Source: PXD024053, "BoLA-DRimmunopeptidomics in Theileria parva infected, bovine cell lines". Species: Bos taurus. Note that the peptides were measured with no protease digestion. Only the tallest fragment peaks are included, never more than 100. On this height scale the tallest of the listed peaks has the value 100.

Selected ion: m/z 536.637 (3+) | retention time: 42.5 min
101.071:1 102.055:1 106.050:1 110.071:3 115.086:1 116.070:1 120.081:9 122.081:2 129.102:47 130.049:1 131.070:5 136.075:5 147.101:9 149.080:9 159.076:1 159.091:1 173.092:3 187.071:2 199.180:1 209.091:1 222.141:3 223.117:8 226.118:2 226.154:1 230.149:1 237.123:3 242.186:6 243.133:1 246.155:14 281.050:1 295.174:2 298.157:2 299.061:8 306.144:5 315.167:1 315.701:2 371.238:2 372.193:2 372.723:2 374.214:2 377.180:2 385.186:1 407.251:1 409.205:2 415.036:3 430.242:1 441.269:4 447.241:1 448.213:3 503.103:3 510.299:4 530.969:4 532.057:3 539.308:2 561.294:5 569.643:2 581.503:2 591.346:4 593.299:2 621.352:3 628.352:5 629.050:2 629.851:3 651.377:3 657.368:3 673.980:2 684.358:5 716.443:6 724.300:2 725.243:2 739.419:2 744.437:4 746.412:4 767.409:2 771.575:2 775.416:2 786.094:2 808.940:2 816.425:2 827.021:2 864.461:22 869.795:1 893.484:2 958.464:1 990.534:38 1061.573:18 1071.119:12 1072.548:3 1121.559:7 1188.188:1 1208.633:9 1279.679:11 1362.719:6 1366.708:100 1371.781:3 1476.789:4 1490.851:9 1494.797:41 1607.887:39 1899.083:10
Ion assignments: 120.081 [immonium F]; 159.076 [SA internal]; 187.071 [DA internal]; 242.186 [b2]; 246.155 [y2]; 306.144 [SAF internal]; 377.180 [SAFA internal]; 430.242 [PFGK internal]; 447.241 [y8^2]; 448.213 [y4]; 561.294 [y5]; 746.412 [y7]; 893.484 [y8]; 990.534 [y9]; 1061.573 [y10]; 1208.633 [y11]; 1279.679 [y12]; 1362.719 [b13]; 1366.708 [y13]; 1476.789 [y14-18]; 1494.797 [y14]; 1607.887 [precursor]
Proposed peptide: IKSAFAPFGKISDAR 99%
PTMs: none
Chemical formula: C74H118N20O20
Share of listed intensity explained: 52%
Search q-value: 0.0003
Species: Bos taurus
Order not shown by the fragments: G9-K10, S12-D13, A14-R15